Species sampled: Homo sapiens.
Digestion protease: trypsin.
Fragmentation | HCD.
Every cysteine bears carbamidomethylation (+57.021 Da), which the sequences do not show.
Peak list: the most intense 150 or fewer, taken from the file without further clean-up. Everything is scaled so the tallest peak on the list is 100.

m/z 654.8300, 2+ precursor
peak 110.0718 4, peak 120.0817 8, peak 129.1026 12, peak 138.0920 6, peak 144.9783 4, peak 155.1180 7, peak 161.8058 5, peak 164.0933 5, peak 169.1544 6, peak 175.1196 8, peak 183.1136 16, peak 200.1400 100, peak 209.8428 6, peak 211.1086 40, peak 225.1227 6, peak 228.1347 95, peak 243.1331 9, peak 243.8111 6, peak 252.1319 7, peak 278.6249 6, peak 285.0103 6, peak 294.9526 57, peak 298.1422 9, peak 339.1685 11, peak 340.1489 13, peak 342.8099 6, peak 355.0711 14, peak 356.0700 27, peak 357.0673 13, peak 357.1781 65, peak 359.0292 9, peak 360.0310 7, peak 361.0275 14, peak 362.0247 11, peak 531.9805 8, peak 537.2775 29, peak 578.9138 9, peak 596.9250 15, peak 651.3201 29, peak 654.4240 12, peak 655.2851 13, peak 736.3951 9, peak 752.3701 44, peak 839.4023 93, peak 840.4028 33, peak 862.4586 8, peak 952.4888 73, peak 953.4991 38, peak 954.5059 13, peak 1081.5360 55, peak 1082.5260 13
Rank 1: NLELSTNSFQR (99%)
Modified residues: none; Elemental formula: C55H89N17O20; Calculated mass: 1307.6470 Da; Mass error: -1.2 ppm; Bond coverage: 7 of 10; Species: Homo sapiens; Precursor neutral mass: 1307.645 Da
Interpreted peaks:
| m/z | ion |
|---|---|
| 120.08 | imm(F) |
| 175.12 | y1 |
| 200.14 | a2 |
| 211.11 | b2-NH3 |
| 225.12 | int(LE-H2O) |
| 228.13 | b2 |
| 243.13 | int(LE) |
| 339.17 | b3-H2O |
| 340.15 | b3-NH3 |
| 357.18 | b3 |
| 537.28 | y4 |
| 651.32 | y5 |
| 752.37 | y6 |
| 839.40 | y7 |
| 840.40 | y7 13C |
| 952.49 | y8 |
| 953.50 | y8 13C |
| 954.51 | y8 13C2 |
| 1081.54 | y9 |